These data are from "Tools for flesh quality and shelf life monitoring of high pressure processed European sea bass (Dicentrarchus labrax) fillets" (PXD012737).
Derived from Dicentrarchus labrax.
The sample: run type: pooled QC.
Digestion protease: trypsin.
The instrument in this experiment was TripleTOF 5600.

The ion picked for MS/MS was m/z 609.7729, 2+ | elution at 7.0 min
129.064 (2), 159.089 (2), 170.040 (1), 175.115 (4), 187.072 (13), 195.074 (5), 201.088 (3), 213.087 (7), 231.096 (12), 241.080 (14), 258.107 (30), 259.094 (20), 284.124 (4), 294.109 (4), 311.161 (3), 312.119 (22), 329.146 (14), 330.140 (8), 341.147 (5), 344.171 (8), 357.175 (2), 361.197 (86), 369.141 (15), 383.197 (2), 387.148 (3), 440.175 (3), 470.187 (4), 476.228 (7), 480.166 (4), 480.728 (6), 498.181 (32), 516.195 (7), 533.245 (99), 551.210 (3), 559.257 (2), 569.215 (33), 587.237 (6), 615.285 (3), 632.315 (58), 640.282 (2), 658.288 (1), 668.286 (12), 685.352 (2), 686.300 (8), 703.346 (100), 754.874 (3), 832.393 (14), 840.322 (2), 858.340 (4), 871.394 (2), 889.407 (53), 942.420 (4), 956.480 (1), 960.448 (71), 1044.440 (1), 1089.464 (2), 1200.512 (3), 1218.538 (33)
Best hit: EEAGEAVGDWR
Confidence in the match: near certain
Theoretical neutral mass: 1217.5313 Da
Precursor error: -0.0 ppm
Share of listed intensity explained: 91%
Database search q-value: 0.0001
Protein's organism: Dicentrarchus labrax
Observed mass: 1217.531 Da
Ion assignments: 703.346 -> y6 | 533.245 -> y4 | 361.197 -> y2 | 960.448 -> y9 | 632.315 -> y5 | 889.407 -> y8 | 569.215 -> b6-H2O | 1218.538 -> precursor | 498.181 -> b5-H2O | 258.107 -> int. EAG | 312.119 -> b3-H2O | 259.094 -> b2 | 369.141 -> b4-H2O | 329.146 -> int. AGEA | 832.393 -> y7 | 241.080 -> b2-H2O | 187.072 -> int. GE | 231.096 -> a2 | 668.286 -> b7-H2O | 344.171 -> y2-NH3 | 686.300 -> b7 | 516.195 -> b5 | 476.228 -> y3 | 480.728 -> y9^2 | 587.237 -> b6 | 858.340 -> b9 | 201.088 -> int. EA | 387.148 -> b4 | 615.285 -> y5-NH3 | 357.175 -> int. GEAV | 685.352 -> y6-H2O | 129.064 -> int. AG | 871.394 -> y8-H2O | 159.089 -> imm. W | 840.322 -> b9-H2O | 1044.440 -> b10